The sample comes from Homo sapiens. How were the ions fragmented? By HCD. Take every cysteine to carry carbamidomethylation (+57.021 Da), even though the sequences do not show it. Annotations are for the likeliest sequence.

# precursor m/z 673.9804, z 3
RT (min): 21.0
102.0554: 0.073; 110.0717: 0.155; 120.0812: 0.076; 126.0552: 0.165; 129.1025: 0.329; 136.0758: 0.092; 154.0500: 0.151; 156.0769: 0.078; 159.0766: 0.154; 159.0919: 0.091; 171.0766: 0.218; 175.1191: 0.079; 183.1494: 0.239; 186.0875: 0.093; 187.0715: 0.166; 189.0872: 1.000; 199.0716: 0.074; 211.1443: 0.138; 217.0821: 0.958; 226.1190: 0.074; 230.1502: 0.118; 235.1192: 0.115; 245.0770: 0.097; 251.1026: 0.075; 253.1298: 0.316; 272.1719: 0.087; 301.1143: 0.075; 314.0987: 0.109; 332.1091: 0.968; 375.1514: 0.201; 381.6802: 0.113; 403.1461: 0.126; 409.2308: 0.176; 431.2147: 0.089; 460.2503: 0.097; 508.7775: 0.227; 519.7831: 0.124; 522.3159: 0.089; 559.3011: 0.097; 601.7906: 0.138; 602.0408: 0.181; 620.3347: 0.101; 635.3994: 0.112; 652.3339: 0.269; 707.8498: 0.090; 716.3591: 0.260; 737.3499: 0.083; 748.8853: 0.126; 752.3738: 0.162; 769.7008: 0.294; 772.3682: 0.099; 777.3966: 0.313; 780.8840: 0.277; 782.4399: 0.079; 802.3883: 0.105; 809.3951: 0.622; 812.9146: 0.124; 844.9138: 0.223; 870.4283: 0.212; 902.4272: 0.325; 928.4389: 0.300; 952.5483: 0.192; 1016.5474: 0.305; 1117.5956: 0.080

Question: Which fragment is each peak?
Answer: immonium E = 102.0554, immonium H = 110.0717, y1 = 156.0769, int. DA-CO = 159.0766, int. AGG = 186.0875, int. DA = 187.0715, a2 = 189.0872, b2-H2O = 199.0716, b2 = 217.0821, y2-H2O = 235.1192, int. ED = 245.0770, y2 = 253.1298, int. DAGG = 301.1143, b3-H2O = 314.0987, b3 = 332.1091, a4 = 375.1514, b4 = 403.1461, y3 = 409.2308, y7++ = 460.2503, y8++ = 508.7775, y4 = 522.3159, y9++ = 559.3011, y11-CH4SO++ = 620.3347, y5 = 635.3994, y11++ = 652.3339, y12-H2O++ = 707.8498, y14-CH4SO++ = 748.8853, y13++ = 752.3738, y14-NH3++ = 772.3682, y15-CH4SO++ = 777.3966, y14++ = 780.8840, y6 = 782.4399, y15++ = 809.3951, y16-CH4SO++ = 812.9146, y16++ = 844.9138, y17-CH4SO++ = 870.4283, y17++ = 902.4272, y8-CH4SO = 952.5483, y8 = 1016.5474, y9 = 1117.5956

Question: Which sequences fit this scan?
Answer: SEDAGGAEGETPHM[Oxidation]LLRPH (0.99)

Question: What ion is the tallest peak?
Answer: What appears at m/z 189.0872 is a2, namely the first 2 residues (SE), charge 1+, minus CO.

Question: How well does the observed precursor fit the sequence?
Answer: Calculated m/z: 673.9778; error: +3.8 ppm.

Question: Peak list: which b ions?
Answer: b2, b3 and b4.